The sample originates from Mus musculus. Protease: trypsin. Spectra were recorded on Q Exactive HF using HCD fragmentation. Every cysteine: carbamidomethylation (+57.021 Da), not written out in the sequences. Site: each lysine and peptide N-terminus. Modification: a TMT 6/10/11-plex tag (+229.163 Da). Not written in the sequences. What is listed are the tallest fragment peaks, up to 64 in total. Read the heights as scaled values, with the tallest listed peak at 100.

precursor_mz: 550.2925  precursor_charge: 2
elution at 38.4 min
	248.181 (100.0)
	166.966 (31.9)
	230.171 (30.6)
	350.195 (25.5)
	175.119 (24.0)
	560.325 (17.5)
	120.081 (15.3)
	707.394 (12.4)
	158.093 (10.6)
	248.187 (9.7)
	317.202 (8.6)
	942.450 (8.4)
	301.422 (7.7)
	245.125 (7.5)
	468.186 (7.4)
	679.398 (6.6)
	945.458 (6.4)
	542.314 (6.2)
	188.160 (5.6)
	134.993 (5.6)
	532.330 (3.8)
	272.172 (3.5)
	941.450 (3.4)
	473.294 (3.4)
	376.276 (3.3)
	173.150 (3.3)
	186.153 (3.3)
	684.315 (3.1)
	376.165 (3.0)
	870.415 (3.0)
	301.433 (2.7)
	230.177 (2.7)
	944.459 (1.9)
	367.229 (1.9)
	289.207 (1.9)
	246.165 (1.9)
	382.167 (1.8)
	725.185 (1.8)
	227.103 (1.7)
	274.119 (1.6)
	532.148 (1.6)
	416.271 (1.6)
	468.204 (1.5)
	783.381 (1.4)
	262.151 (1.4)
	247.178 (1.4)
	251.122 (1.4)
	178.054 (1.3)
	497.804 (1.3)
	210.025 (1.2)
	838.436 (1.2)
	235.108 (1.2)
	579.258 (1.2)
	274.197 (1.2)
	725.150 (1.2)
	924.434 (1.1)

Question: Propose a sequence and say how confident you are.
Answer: SVGSFMSR 99%

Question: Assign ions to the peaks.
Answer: 120.081 immonium F; 158.093 y1-NH3; 175.119 y1; 230.171 intact tag; 245.125 y2-NH3; 262.151 y2; 289.207 a1; 317.202 b1; 376.165 y3-NH3; 416.271 b2; 473.294 b3; 532.330 a4; 542.314 b4-H2O; 560.325 b4; 679.398 a5; 684.315 y6; 707.394 b5; 783.381 y7; 838.436 b6

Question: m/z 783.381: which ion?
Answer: The peak at m/z 783.381 is the ion y7, which here means the last 7 residues (VGSFMSR), charge 1+.

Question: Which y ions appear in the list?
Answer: y1, y2, y6 and y7.

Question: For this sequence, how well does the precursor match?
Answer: The calculated m/z equals 550.2920; accordingly, the error equals +0.9 ppm.

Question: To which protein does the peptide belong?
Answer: ubiquitinyl hydrolase 1 (Usp31, E9Q6Y8), residues 55 to 62.